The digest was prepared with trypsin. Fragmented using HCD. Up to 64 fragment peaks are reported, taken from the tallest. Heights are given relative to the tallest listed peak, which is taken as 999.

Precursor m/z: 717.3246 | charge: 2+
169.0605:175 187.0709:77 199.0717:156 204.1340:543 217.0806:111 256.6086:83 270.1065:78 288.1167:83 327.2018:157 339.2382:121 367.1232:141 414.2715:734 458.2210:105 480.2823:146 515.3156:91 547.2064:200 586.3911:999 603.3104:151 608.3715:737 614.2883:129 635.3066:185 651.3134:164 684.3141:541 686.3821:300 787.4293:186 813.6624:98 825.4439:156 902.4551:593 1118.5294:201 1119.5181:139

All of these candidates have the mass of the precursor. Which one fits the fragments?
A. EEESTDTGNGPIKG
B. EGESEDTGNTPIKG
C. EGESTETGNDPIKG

Candidate B: EGESEDTGNTPIKG.

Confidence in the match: confident
Ion assignments:
b2-H2O+: 169.06
b2+: 187.07
y2+: 204.13
a3+: 288.12
PIK internal: 339.24
y4+: 414.27
y5+: 515.32
y7+: 686.38
y8+: 787.43
y9+: 902.46
y11+: 1118.53